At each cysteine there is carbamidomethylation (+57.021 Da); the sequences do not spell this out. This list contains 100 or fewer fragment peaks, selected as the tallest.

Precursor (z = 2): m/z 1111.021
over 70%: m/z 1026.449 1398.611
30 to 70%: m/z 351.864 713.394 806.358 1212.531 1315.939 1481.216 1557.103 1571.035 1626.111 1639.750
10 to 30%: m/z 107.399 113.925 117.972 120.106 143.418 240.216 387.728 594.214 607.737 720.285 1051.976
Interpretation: IDPAANQIWWGYGTETENR, high, 90%
Calculated mass: 2220.0236 Da | Share of listed intensity explained: 37% | Backbone bonds with an ion: 5 of 18 | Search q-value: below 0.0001 | Measured neutral mass: 2220.027 Da | Order not fixed by the main ion series: I1-N6, Q7-I8, G11-Y12, G13-R19
Fragment annotation: 806.358 y7, 1026.449 y9, 1212.531 y10, 1398.611 y11, 1639.750 y13

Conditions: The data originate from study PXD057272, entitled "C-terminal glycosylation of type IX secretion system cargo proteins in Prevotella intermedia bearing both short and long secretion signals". Source species: Prevotella intermedia ATCC 25611 = DSM 20706. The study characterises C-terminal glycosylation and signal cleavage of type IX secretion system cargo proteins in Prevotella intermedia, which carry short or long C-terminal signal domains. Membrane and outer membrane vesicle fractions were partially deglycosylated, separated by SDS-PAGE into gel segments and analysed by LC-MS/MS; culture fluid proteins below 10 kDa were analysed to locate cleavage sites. The sample: strain: ATCC 25611; medium: brain-heart infusion and tryptic soy broth with hemin, vitamin K and cysteine; time: 24 h growth. Digestion was done with trypsin. The measurements were made on Orbitrap Fusion Lumos.